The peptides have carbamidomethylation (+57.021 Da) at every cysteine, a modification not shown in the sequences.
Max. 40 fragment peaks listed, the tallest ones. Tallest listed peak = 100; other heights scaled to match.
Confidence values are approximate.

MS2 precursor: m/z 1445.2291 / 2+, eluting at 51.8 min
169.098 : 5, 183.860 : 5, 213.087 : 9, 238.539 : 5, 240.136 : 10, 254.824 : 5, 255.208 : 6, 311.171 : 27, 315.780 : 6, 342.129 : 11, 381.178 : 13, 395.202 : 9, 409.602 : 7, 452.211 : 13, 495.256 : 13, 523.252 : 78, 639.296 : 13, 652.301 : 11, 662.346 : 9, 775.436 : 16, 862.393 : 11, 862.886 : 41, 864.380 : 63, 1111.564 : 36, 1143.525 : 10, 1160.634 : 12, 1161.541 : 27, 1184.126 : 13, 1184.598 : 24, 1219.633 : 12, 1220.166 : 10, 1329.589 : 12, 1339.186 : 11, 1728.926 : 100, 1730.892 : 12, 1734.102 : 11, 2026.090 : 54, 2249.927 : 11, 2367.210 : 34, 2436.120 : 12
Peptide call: PDPAAAPEDPTVPQLTEASQVLSASEIR
Certainty: 90%
Theoretical neutral mass: 2888.4403 Da
Mass error: +1.1 ppm
Organism: Homo sapiens
Precursor neutral mass: 2888.444 Da
Order not fixed by the main ion series: P1-D2, P3-A4, P7-D9, P10-V12, P13-E17, A18-V21, S23-R28
Annotation:
662.35  y6
775.44  y7
1160.63  y11
1728.93  y16
2026.09  y19
2367.21  y22
1184.13  y22++
1219.63  y23++
1339.19  y26++
213.09  b2
381.18  b4
452.21  b5
523.25  b6
864.38  b9
1161.54  b12
1143.53  b12-H2O
495.26  a6
169.10  internal PA
240.14  internal PAA
311.17  internal PAAA
342.13  internal PED
639.30  internal PEDPTV

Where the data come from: Sample from Homo sapiens. Frag. method: HCD.